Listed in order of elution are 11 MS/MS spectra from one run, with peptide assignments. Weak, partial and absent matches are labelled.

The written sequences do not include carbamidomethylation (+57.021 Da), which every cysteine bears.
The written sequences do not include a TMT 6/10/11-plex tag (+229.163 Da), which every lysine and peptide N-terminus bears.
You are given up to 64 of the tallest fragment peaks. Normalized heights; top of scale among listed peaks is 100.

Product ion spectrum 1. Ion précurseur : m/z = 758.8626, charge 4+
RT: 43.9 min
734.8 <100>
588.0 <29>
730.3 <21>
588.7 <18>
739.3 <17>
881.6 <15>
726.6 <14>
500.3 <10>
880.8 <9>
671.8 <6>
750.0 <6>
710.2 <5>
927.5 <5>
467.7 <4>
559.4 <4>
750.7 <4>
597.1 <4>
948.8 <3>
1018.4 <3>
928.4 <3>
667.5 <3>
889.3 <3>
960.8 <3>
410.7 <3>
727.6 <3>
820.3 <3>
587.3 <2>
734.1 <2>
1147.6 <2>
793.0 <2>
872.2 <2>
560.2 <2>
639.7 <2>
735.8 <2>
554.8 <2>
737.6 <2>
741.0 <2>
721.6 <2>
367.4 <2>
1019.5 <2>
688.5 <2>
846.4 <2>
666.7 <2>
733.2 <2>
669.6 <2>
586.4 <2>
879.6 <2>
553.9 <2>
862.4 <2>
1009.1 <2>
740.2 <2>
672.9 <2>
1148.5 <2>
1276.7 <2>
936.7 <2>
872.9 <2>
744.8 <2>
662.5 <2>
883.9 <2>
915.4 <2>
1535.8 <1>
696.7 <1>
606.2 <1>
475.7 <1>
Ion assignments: 367.4 is y2++; 559.4 is b3+; 588.0 is y6++; 667.5 is b11++; 734.8 is prec-H3PO4++++; 889.3 is b7+; 1018.4 is b8+; 1019.5 is b8+ isotope; 1147.6 is b9+; 1148.5 is b9+ isotope
Rank 1: AEEEGGSEEEGSDRS[+79.9663]PQESKK - 95%
Calculated mass: 3031.4228 Da | Source protein: Neurofilament medium polypeptide (Nefm, P08553) | Protein positions: 709-729

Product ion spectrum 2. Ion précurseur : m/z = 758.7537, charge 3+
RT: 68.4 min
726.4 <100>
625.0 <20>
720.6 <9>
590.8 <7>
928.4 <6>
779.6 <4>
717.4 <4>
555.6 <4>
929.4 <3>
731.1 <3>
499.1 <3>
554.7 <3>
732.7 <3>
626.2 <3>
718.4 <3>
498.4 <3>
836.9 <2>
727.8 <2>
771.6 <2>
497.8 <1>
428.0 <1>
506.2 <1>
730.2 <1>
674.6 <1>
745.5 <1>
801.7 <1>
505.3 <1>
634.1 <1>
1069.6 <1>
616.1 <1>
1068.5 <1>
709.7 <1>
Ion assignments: 498.4 is b5++; 499.1 is y7-H3PO4++; 625.0 is b8-H3PO4++; 717.4 is y4+; 726.4 is prec-H3PO4+++; 732.7 is y11++; 836.9 is b12-H3PO4++; 928.4 is y6+; 929.4 is y6+ isotope
Rank 1: KHSAILAS[+79.9663]PNPDEK - 99%
Calculated mass: 2273.2389 Da | Source protein: Syntaxin-1A (Stx1a, O35526) | Protein positions: 57-70

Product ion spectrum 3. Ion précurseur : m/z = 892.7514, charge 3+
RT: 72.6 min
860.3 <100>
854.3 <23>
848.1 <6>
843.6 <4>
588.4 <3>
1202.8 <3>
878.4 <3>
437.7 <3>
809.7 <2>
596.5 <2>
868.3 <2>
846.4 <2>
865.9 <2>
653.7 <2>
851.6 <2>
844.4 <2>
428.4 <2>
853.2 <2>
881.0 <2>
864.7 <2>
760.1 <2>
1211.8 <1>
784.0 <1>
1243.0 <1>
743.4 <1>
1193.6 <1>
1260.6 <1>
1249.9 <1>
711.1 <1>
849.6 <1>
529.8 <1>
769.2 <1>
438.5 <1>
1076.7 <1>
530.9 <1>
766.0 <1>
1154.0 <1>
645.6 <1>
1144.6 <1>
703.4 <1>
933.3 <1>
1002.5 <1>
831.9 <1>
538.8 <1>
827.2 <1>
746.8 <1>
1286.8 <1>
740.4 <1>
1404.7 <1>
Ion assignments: 437.7 is b4++; 588.4 is y10++; 843.6 is y7-NH3+; 860.3 is prec-H3PO4+++; 1202.8 is b18-H3PO4++
Rank 1: TAKDS[+79.9663]DDDDDVTVTVDRDR - 80% or TAKDSDDDDDVT[+79.9663]VTVDRDR - 5% or TAKDSDDDDDVTVT[+79.9663]VDRDR - 5%
These differ only in where the modification sits.
Source protein: Syntaxin-1A (Stx1a, O35526) | Protein positions: 10-28

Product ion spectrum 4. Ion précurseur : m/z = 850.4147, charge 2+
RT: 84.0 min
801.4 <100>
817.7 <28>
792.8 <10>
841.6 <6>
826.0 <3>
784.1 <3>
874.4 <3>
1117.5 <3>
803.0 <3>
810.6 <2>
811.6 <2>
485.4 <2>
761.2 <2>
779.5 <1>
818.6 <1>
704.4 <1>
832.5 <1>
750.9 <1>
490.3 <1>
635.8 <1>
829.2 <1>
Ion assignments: 485.4 is b3-H3PO4+; 801.4 is prec-H3PO4++; 817.7 is y7+; 818.6 is y7+ isotope; 841.6 is prec-H2O++; 874.4 is y8+; 1117.5 is y10+
Rank 1: SVS[+79.9663]NEGLTLNNSR - 50% or S[+79.9663]VSNEGLTLNNSR - 35%
These differ only in where the modification sits.
Source protein: Calmodulin-regulated spectrin-associated protein 2 (Camsap2, Q8C1B1) | Protein positions: 437-449

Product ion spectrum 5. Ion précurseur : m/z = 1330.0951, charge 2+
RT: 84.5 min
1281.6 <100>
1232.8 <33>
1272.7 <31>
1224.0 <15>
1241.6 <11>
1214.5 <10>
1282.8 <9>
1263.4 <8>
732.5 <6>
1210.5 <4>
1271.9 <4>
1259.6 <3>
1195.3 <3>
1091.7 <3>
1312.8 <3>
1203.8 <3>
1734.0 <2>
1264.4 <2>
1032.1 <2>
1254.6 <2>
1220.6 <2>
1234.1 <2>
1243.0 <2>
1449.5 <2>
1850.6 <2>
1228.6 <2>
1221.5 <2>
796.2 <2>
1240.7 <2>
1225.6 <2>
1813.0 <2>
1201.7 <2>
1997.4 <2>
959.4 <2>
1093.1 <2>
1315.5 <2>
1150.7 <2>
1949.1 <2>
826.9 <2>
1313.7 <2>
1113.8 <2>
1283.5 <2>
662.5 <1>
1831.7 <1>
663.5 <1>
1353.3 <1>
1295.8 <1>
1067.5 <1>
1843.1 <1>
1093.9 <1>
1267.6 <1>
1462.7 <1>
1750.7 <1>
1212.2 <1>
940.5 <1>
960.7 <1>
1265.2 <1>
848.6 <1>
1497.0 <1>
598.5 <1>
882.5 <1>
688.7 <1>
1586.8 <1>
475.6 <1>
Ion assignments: 732.5 is y4+; 1091.7 is y7+; 1203.8 is y8-NH3+; 1220.6 is y8+; 1221.5 is y8+ isotope; 1228.6 is b9-H3PO4+; 1234.1 is b17-H2O++; 1281.6 is prec-H3PO4++; 1734.0 is y13-NH3+
Rank 1: ES[+79.9663]SES[+79.9663]TNTTIEDEDTKVR - 35% or ES[+79.9663]S[+79.9663]ESTNTTIEDEDTKVR - 20% or ESS[+79.9663]ES[+79.9663]TNTTIEDEDTKVR - 15% or ESSES[+79.9663]T[+79.9663]NTTIEDEDTKVR - 5% or anything else - 25%
These differ only in where the modification sits.

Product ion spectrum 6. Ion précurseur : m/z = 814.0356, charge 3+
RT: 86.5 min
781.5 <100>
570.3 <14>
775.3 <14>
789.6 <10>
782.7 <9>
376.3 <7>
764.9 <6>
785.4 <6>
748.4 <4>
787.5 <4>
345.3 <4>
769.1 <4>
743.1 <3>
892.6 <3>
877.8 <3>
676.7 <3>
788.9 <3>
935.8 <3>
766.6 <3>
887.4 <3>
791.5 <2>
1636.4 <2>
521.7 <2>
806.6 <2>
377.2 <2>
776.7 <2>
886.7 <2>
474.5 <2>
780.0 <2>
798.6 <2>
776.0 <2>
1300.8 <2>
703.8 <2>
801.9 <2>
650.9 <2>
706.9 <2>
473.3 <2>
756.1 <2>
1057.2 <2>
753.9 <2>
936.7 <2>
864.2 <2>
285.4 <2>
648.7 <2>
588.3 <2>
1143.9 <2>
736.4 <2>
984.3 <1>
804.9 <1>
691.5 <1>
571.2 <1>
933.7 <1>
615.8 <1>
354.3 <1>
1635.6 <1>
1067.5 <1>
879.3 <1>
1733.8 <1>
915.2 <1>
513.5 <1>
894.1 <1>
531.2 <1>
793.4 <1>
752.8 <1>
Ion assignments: 376.3 is y1+; 377.2 is y1+ isotope; 570.3 is y3+; 571.2 is y3+ isotope; 676.7 is y9++; 769.1 is y11-H3PO4++; 781.5 is prec-H3PO4+++; 789.6 is b5-NH3+; 806.6 is b5+; 886.7 is b13-H3PO4++; 1635.6 is b12-H3PO4+
Rank 1: YGLQDS[+79.9663]DEEEEEHPPK - 90%
Calculated mass: 2439.0885 Da | Source protein: Nuclear pore complex protein Nup98-Nup96 (Nup98, Q6PFD9) | Protein positions: 883-898

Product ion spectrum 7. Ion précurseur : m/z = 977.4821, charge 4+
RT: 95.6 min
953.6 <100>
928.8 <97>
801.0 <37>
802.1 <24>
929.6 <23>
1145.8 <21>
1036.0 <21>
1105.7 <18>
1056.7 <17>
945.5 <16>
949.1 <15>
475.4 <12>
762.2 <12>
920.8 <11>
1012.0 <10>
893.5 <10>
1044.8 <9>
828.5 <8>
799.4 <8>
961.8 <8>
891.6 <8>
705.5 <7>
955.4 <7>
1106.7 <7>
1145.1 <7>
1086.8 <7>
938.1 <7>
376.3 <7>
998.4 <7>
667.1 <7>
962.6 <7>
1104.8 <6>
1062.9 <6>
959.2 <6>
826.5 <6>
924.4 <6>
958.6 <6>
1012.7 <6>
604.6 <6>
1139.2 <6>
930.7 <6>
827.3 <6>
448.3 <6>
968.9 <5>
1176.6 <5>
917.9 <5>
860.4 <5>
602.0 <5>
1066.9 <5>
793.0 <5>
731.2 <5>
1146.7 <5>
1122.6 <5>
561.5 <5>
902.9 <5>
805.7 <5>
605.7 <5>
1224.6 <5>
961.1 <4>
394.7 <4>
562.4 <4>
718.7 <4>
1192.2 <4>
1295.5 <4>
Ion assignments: 376.3 is y1+; 475.4 is y2+; 604.6 is y3+; 705.5 is y4+; 801.0 is b12-H3PO4++; 891.6 is y6+; 945.5 is y7-NH3+ or y21+++; 1012.0 is b23-H3PO4+++; 1044.8 is b23+++; 1056.7 is y15++ or b7-NH3+
Rank 1: KAEGAGTEEEGT[+79.9663]PKES[+79.9663]EPQAAADATEVK - 75% or KAEGAGT[+79.9663]EEEGTPKES[+79.9663]EPQAAADATEVK - 10% or KAEGAGT[+79.9663]EEEGT[+79.9663]PKESEPQAAADATEVK - 10%
These differ only in where the modification sits.
Source protein: Brain acid soluble protein 1 (Basp1, Q91XV3) | Protein positions: 25-52

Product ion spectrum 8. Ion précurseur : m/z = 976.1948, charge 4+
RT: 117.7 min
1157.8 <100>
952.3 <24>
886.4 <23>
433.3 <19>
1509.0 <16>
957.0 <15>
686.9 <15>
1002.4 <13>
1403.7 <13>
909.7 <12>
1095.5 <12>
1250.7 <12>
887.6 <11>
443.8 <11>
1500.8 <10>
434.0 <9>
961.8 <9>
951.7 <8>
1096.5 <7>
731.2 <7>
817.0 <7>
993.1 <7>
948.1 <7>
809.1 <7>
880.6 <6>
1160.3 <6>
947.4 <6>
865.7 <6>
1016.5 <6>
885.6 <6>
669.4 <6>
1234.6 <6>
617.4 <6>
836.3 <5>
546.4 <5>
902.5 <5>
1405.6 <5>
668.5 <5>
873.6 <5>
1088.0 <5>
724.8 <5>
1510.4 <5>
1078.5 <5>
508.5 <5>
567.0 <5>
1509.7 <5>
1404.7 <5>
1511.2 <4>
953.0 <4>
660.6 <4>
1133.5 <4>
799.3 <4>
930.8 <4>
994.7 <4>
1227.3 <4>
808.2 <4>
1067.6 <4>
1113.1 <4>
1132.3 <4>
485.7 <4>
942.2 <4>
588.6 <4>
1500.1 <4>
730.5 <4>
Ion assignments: 433.3 is y2+; 443.8 is y6++; 546.4 is y3+; 686.9 is y8++; 799.3 is b6-H2O+; 886.4 is y6+; 887.6 is y6+ isotope; 1002.4 is y14++; 1095.5 is y16++; 1132.3 is b9+; 1403.7 is b12+; 1404.7 is b12+ isotope; 1509.0 is b24++
Rank 1: GGQDDDDAETGLT[+79.9663]EGEGEGEEEKEPENLGK - 75% or GGQDDDDAET[+79.9663]GLTEGEGEGEEEKEPENLGK - 15%
These differ only in where the modification sits.

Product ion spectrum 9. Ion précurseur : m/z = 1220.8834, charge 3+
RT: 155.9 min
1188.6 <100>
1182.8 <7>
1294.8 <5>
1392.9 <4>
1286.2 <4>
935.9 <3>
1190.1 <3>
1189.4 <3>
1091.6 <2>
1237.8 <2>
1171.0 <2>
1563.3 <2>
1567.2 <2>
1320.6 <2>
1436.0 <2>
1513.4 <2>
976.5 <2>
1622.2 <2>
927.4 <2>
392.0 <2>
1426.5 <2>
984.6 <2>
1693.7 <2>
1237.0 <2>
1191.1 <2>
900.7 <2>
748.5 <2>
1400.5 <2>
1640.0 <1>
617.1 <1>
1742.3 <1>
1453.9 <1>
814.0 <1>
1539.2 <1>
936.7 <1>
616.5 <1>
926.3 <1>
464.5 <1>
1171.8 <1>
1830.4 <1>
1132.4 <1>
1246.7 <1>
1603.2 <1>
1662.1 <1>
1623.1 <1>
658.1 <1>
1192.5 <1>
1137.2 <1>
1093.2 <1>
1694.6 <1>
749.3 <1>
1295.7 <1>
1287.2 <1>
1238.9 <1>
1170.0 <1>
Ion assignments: 935.9 is b13-H3PO4++; 1091.6 is y9+; 1171.0 is b16++; 1188.6 is prec-H3PO4+++; 1320.6 is y11+; 1392.9 is b20++; 1567.2 is y24++; 1693.7 is y14+; 1694.6 is y14+ isotope
Rank 1: LGEESKEPLS[+79.9663]DEDEEDNDDVEPISEFR - 60% or LGEES[+79.9663]KEPLSDEDEEDNDDVEPISEFR - 35%
These differ only in where the modification sits.
Source protein: Methylosome subunit pICln (Clns1a, Q923F1) | Protein positions: 91-117

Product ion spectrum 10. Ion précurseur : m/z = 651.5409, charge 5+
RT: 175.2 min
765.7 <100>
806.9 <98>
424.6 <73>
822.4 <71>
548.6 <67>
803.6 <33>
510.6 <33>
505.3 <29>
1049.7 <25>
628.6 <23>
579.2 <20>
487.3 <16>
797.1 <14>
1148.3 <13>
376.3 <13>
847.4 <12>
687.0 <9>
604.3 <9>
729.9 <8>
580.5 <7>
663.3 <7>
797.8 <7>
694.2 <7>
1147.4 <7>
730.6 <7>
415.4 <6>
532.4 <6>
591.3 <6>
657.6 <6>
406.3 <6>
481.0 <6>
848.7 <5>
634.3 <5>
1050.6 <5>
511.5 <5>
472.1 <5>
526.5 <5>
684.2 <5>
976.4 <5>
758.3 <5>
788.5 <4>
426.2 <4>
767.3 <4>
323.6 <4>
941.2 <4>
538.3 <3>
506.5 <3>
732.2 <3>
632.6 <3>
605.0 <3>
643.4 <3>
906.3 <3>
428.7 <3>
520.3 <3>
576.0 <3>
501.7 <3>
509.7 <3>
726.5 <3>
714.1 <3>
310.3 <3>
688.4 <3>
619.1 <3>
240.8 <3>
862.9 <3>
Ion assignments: 376.3 is y1+; 424.6 is y6++; 487.3 is y2-H2O+; 505.3 is y2+; 579.2 is y9++; 663.3 is y4+; 687.0 is y11++; 729.9 is b11++; 765.7 is b12++; 806.9 is y14++; 847.4 is y6+; 862.9 is y15++; 1049.7 is b18++
Rank 1: RGSGSVDET[+79.9663]LFALPAASEPVIPSSAEK - 70% or RGSGS[+79.9663]VDETLFALPAASEPVIPSSAEK - 15% or RGSGSVDETLFALPAAS[+79.9663]EPVIPSSAEK - 10% or RGS[+79.9663]GSVDETLFALPAASEPVIPSSAEK - 5%
These differ only in where the modification sits.
Source protein: Reticulon-4 (Rtn4, Q99P72) | Protein positions: 163-189

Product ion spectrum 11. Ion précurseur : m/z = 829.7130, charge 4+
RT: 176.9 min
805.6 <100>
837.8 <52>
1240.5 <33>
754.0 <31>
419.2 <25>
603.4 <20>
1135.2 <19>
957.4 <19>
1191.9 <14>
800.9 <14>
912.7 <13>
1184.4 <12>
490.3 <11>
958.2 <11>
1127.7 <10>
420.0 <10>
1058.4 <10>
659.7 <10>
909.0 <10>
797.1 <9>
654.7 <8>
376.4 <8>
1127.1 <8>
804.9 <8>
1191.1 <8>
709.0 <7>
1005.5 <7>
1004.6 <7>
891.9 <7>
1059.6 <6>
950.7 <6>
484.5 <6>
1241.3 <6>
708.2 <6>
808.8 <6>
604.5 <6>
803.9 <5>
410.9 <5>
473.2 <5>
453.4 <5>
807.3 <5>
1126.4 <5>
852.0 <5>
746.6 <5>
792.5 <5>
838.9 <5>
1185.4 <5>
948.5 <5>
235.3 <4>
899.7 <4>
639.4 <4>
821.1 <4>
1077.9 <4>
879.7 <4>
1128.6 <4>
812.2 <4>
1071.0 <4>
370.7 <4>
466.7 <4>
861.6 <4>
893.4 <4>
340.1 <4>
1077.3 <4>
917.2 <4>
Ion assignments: 376.4 is y1+; 419.2 is y5++; 490.3 is y2+; 603.4 is y3+; 604.5 is y3+ isotope; 659.7 is b8-H3PO4++; 800.9 is b10++; 805.6 is prec-H3PO4++++; 837.8 is y5+; 838.9 is y5+ isotope; 852.0 is b12-H3PO4++; 909.0 is b13-H3PO4++; 950.7 is y6+; 957.4 is b14-H3PO4++ or b13++; 1058.4 is b7+; 1059.6 is b7+ isotope; 1127.1 is b16++; 1191.1 is b18-H3PO4++; 1240.5 is b18++
Rank 1: QGS[+79.9663]FTIDKPSSNIPIELIPHINK - 75% or QGSFT[+79.9663]IDKPSSNIPIELIPHINK - 15% or QGSFTIDKPS[+79.9663]SNIPIELIPHINK - 5%
These differ only in where the modification sits.
Source protein: Centrosomal protein of 170 kDa (Cep170, Q6A065) | Protein positions: 827-849

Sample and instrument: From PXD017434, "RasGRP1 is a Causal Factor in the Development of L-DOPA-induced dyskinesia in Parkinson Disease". The sample was sourced from Mus musculus. The sample: material: striatum; treatment: L-DOPA; extract: phosphopeptide enrichment (Fe-NTA). Digestion was done with trypsin. These are CID spectra acquired on Orbitrap Fusion. Expect fragment mass errors of up to 0.5 m/z.